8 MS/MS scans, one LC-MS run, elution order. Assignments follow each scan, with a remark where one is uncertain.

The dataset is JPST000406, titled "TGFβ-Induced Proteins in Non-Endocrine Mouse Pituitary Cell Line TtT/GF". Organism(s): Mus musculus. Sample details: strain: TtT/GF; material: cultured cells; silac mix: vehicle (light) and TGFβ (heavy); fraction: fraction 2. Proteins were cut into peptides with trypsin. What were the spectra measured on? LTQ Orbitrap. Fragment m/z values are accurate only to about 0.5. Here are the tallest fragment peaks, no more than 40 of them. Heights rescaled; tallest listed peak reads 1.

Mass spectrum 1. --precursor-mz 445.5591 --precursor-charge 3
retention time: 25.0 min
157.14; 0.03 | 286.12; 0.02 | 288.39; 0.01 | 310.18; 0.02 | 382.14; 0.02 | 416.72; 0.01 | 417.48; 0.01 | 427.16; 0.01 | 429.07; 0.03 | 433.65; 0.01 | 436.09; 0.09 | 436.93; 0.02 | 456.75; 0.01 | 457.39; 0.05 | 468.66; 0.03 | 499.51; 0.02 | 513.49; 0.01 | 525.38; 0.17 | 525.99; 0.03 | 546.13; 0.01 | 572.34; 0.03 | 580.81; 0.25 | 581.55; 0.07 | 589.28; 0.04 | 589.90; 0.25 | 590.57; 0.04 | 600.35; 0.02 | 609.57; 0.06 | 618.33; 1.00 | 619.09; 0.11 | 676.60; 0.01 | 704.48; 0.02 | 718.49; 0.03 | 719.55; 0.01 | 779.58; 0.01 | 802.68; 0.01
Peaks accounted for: y2 +ER(+6) (310.18), y3 +F (457.39), y4 +D (572.34), y7++ +K(+6)DD (468.66), y8++ +L (525.38), y9++ +E (589.90), y10++ +G (618.33), b2 +VG (157.14), y9-H2O++ (580.81), y10-H2O++ (609.57)
Ranked matches: {"VGELK(+6)DDDFER(+6)": "99%"}
Modifications: a heavy SILAC label on K5 and a heavy SILAC label on R11
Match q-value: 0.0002

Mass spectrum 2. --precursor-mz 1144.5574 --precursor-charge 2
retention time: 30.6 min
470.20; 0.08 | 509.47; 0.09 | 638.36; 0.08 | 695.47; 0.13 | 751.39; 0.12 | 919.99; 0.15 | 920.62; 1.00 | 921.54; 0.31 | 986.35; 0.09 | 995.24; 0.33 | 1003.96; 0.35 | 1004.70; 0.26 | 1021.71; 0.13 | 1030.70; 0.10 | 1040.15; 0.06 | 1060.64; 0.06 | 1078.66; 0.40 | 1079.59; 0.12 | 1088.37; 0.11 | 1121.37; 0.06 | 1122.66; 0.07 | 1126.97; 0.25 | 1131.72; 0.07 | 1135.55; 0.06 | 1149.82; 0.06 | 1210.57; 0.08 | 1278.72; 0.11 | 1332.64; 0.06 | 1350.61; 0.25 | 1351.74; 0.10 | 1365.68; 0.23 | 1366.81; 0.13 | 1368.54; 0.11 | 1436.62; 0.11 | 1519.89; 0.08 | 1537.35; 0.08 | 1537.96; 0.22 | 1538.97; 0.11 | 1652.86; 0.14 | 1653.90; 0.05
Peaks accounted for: y4 (509.47), y5 +E (638.36), y6 +G (695.47), y8 +PQ (920.62), y9 +T (1021.71), y10 +G (1078.66), y11 +A (1149.82), y12 +E (1278.72), y13 +S (1365.68), y14 +A (1436.62), y15 +T (1537.96), y16 +D (1652.86), y19++ +PQE (1003.96), y21++ +PA (1088.37), b7 (751.39), b12 (1210.57), b14 +GT (1368.54), y10-H2O (1060.64), y11-H2O (1131.72), y15-H2O (1519.89), y19-H2O++ (995.24), y20-H2O++ (1030.70), b11-H2O (1121.37), b11-NH3 (1122.66), b14-H2O (1350.61), parent-H2O++ (1135.55), y8 M+1 (921.54), y10 M+1 (1079.59), y13 M+1 (1366.81), y15 M+1 (1538.97), y16 M+1 (1653.90)
Ranked matches: {"LPAPQEDTASEAGTPQGEVQTR(+6)": "99%"}
Modifications: a heavy SILAC label on R22
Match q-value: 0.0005

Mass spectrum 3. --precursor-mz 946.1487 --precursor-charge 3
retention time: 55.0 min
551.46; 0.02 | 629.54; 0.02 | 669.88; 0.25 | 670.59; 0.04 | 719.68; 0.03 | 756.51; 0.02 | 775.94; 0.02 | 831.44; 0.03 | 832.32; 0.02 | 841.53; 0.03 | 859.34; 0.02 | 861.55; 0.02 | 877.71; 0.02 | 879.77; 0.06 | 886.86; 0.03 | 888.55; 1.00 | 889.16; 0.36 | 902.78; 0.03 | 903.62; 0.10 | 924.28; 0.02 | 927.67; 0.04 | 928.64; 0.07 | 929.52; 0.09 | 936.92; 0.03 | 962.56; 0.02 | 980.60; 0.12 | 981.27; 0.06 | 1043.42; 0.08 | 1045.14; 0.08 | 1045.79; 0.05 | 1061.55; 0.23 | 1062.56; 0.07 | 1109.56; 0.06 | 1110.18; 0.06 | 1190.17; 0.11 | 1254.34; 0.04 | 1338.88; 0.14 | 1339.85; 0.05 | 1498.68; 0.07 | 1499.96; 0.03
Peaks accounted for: y5 (629.54), y7 +PD (841.53), y12 (1338.88), y12++ (669.88), y13++ +V (719.68), y16++ +PQL (888.55), y18++ +AI (980.60), y19++ +E (1045.14), y20++ +E (1109.56), y22++ +EC(cam) (1254.34), b9 (1061.55), b13 (1498.68), b7-H2O (859.34), b9-H2O (1043.42), b9 M+1 (1062.56), y12 M+1 (1339.85)
Ranked matches: {"VTEEC(cam)EEAIPQLVPIGETPDK(+6)ENVK(+6)": "90%"}
Modifications: carbamidomethylation on C5, a heavy SILAC label on K21 and a heavy SILAC label on K25
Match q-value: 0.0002

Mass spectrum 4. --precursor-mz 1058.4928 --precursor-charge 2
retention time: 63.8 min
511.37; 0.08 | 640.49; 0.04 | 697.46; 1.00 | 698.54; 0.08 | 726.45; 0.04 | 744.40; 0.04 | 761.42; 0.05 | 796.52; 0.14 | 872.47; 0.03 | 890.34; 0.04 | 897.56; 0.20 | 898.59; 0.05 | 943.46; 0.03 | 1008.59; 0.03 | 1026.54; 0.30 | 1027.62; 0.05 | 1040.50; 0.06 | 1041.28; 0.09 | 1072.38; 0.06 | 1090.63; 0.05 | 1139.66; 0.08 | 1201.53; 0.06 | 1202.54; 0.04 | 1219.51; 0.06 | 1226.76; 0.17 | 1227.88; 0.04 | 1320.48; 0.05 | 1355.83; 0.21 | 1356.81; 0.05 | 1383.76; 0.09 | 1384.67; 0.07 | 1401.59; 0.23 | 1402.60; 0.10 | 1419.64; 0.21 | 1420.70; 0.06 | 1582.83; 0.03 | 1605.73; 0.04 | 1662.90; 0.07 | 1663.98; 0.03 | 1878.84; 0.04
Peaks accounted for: y4 (511.37), y5 +E (640.49), y6 +G (697.46), y7 +V (796.52), y8 +T (897.56), y9 +E (1026.54), y10 +L (1139.66), y11 +S (1226.76), y12 +E (1355.83), y14 +NI (1582.83), b7 (761.42), b8 +E (890.34), b10 +SL (1090.63), b11 +E (1219.51), b12 +T (1320.48), b13 +V (1419.64), b15 +GE (1605.73), b17 +C(cam)L (1878.84), y9-H2O (1008.59), b7-NH3 (744.40), b8-H2O (872.47), b10-H2O (1072.38), b11-H2O (1201.53), b13-H2O (1401.59), y6 M+1 (698.54), y8 M+1 (898.59), y9 M+1 (1027.62), y11 M+1 (1227.88), y12 M+1 (1356.81), b13-H2O M+1 (1402.60), b13 M+1 (1420.70)
Ranked matches: {"SSETENIESLETVGEC(cam)LGR(+6)": "99%"}
Modifications: carbamidomethylation on C16 and a heavy SILAC label on R19
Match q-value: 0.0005

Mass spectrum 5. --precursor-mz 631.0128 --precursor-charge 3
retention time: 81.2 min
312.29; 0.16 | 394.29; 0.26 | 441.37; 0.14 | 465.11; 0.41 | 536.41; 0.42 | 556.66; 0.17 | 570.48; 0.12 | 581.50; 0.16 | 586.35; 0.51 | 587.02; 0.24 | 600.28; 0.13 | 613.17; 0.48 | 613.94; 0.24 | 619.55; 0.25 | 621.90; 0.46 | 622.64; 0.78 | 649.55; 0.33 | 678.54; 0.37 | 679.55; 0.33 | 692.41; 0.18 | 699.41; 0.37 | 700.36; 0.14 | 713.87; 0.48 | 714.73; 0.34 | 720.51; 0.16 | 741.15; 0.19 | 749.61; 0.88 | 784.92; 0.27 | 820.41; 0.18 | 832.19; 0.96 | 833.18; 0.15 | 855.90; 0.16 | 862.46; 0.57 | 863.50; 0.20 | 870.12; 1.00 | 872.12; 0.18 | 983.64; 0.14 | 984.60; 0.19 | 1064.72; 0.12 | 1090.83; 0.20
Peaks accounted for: y4 (394.29), y5 +A (465.11), y6 +A (536.41), y7 +L (649.55), y8 +A (720.51), y10 +AA (862.46), y19++ (832.19), b7 (699.41), b14++ (621.90), b15++ +L (678.54), b16++ +A (713.87), b17++ +A (749.61), b18++ +A (784.92), b19++ +A (820.41), b20++ +V (870.12), b14-H2O++ (613.17), b6 or b13++ (586.35), b7 M+1 (700.36), y10 M+1 (863.50)
Ranked matches: {"DIGEGNLSTAAAAALAAAAVK(+6)": "90%"}
Modifications: a heavy SILAC label on K21
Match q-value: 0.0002

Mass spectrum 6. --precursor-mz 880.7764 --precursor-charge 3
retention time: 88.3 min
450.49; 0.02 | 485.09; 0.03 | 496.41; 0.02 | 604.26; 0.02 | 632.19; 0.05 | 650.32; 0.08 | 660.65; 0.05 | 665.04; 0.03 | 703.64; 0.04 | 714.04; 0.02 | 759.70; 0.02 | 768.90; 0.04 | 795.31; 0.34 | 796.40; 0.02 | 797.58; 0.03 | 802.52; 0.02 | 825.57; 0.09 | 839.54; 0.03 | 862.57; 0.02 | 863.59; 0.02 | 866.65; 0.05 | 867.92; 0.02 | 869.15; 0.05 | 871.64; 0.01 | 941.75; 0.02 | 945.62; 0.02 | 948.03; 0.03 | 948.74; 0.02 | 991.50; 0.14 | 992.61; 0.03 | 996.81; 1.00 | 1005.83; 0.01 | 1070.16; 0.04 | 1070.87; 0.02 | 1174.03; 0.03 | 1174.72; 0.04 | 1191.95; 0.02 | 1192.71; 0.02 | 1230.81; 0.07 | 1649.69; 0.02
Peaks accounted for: y6 (650.32), y9 +PED (991.50), b13++ (703.64), b14++ +M (768.90), b15 +L (1649.69), b15++ (825.57), b22++ (1174.03), b23++ +I (1230.81), y9 M+1 (992.61)
Ranked matches: {"QLFALSC(cam)AAEEQGMLPEDLSGVIR(+6)": "60%"}

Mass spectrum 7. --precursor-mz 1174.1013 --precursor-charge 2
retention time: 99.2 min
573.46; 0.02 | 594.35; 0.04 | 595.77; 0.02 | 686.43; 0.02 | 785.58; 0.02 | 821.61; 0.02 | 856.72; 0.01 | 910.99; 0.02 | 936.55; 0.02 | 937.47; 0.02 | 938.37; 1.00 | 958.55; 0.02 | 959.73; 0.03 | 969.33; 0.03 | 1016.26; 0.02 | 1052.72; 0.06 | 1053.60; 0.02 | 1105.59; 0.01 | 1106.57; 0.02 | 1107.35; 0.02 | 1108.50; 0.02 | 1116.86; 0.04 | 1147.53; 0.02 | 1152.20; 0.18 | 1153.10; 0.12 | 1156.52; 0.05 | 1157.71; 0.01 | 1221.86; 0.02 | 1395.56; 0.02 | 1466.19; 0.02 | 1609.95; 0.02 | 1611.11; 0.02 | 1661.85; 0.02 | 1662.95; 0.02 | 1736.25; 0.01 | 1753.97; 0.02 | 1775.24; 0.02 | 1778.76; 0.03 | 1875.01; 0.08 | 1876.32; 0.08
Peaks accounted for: y5 (573.46), y6 +L (686.43), y7 +V (785.58), y17 (1609.95), y20 +PPA (1875.01), y20++ (938.37), y22++ +GV (1016.26), y25++ +GGS (1116.86), b20 (1661.85), y17 M+1 (1611.11)
Ranked matches: {"DGGSGVPPAGPGAASEALAVLTSFGR(+6)": "90%"}
Modifications: a heavy SILAC label on R26
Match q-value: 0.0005

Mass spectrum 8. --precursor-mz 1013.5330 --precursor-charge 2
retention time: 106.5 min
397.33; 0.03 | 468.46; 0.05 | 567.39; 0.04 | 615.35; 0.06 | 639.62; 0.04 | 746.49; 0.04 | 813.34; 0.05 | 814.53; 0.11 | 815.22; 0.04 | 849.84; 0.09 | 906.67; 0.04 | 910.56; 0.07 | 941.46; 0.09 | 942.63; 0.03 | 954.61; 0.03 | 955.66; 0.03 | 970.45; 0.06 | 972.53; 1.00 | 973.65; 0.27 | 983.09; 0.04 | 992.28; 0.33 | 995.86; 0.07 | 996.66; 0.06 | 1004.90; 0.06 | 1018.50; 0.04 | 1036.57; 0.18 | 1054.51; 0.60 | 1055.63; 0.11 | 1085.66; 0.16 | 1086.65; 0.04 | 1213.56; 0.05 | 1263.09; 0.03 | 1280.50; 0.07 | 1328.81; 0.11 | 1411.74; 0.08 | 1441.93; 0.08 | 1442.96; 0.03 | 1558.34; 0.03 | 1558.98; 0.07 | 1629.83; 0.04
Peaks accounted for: y3 +DTR(+6) (397.33), y4 +A (468.46), y5 +F (615.35), y6 +M (746.49), y8 +PE (972.53), y9 +I (1085.66), y10 +Q (1213.56), y11 +D (1328.81), y12 +L (1441.93), b8 (813.34), b9 +Q (941.46), b10 +I (1054.51), b13 +PEM (1411.74), b14 +F (1558.98), b15 +A (1629.83), y8-H2O (954.61), b6-H2O (567.39), b10-H2O (1036.57), b9 M+1 (942.63), y8 M+1 (973.65), b10 M+1 (1055.63), y9 M+1 (1086.65), y12 M+1 (1442.96)
Ranked matches: {"AVITSLLDQIPEMFADTR(+6)": "99%"}
Modifications: a heavy SILAC label on R18
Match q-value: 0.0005